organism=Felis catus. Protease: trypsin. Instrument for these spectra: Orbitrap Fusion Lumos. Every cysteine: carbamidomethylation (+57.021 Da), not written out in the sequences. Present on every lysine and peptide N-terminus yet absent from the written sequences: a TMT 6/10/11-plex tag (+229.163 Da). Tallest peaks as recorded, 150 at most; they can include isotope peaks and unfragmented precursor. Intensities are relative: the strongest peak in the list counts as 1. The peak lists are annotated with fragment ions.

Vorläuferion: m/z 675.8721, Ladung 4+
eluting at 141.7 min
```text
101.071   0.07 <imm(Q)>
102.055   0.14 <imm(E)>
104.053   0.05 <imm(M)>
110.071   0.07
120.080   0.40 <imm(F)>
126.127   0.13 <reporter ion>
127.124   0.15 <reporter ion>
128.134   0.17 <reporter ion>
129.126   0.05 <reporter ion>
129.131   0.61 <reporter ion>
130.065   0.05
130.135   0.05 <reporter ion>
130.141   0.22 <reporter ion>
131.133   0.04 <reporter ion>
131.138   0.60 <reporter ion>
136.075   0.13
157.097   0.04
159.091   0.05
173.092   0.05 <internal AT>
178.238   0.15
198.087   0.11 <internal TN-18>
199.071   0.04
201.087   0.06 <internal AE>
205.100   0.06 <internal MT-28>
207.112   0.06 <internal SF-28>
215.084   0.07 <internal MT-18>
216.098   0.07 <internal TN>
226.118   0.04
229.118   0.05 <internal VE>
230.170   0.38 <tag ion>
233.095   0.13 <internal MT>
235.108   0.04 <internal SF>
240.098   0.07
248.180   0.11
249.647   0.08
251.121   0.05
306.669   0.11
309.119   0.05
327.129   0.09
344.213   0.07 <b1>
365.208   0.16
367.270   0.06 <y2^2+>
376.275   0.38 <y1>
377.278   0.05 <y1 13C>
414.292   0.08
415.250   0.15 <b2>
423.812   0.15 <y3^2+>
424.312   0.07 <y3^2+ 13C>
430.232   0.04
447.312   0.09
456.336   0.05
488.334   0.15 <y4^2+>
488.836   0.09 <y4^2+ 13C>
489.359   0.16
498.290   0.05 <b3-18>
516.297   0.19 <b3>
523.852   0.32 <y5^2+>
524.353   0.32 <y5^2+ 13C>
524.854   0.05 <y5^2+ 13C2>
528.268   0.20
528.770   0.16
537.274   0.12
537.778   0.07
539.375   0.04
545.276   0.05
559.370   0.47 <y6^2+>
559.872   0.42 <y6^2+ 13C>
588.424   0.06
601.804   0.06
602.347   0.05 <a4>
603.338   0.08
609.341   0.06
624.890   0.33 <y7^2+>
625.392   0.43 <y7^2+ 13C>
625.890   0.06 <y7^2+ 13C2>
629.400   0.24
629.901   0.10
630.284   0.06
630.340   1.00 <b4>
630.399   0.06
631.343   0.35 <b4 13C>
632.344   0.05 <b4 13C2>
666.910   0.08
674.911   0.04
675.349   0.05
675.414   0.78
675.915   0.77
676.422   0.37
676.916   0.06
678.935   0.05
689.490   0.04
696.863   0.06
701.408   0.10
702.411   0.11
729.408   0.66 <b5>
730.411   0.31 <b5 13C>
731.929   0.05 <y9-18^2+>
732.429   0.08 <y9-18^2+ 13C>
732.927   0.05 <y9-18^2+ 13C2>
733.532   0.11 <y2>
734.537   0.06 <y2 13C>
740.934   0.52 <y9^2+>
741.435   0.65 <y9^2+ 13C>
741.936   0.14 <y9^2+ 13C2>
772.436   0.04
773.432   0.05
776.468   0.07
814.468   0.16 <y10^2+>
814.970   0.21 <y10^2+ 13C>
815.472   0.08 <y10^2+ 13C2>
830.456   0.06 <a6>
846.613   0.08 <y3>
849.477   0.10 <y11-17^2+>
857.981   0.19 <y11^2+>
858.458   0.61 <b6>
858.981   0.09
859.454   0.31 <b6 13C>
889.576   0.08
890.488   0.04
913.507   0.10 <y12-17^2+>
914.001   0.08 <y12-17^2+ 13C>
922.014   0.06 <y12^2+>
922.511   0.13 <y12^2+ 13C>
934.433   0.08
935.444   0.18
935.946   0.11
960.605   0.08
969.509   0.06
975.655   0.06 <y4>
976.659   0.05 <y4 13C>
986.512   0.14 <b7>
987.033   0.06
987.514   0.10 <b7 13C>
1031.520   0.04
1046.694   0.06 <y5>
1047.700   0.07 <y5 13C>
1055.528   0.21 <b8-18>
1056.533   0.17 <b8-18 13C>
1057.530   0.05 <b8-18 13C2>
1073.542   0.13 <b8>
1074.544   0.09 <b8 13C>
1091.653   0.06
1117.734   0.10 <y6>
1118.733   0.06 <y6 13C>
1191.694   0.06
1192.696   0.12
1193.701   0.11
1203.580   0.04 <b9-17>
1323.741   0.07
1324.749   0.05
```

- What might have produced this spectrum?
  NATNVEQSFMTMAAEIKK, confident, 99%

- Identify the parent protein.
  small monomeric GTPase (RAB1A, A0ABI7ZMN3), residues 199 to 216.

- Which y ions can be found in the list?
  y1, y2, y3, y4, y5, y6, y7, y9, y10, y11 and y12.